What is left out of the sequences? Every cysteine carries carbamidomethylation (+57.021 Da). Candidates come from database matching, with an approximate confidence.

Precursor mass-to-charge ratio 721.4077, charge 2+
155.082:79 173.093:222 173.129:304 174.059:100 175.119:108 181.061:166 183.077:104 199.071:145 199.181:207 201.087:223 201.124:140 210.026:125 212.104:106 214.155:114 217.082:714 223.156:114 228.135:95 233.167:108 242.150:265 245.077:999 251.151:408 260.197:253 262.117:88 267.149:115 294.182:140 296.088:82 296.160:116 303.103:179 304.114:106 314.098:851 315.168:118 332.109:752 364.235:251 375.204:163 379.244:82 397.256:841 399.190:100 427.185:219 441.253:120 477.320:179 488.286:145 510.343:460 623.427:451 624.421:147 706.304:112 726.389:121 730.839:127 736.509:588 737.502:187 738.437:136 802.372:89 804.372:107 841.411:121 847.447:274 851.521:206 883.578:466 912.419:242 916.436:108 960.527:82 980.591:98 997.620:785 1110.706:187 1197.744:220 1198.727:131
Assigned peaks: 245.077 is b2, 314.098 is b3-H2O, 397.256 is y3, 997.620 is y8, 332.109 is b3, 217.082 is a2, 736.509 is y6, 883.578 is y7, 510.343 is y4, 623.427 is y5, 251.151 is int(IH), 173.129 is int(SL-CO), 260.197 is y2, 364.235 is int(LIH), 1197.744 is y10, 427.185 is b4-H2O, 1110.706 is y9, 477.320 is int(LLIH), 375.204 is int(LNF), 488.286 is int(LNFL), 201.124 is int(SL), 315.168 is int(SLN), 223.156 is int(IH-CO), 706.304 is b6, 304.114 is a3, 980.591 is y8-NH3, 228.135 is int(LN), 262.117 is int(NF), 379.244 is y3-H2O
Candidates: {"DESLNFLLIHLK": "firm, 99%"}
Modifications: none
Molecular formula: C67H108N16O19
Calculated monoisotopic mass: 1440.7977 Da
Intensity explained: 67%
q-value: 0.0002
Observed mass: 1440.801 Da
Order not fixed by the main ion series: D1-E2, L11-K12

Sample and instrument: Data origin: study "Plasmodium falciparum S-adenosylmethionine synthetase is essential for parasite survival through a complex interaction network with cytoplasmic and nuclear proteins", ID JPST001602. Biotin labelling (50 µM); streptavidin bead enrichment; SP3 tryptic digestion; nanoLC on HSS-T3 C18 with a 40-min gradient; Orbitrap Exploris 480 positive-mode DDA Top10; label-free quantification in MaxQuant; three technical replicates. Recorded for this sample: organism: Plasmodium falciparum; strain: NF54; extract: streptavidin pull-down of biotinylated proteins; method: nanoLC-MS/MS Orbitrap Exploris 480 DDA positive mode. Digestion enzyme: trypsin. Tandem mass spectra were obtained by HCD.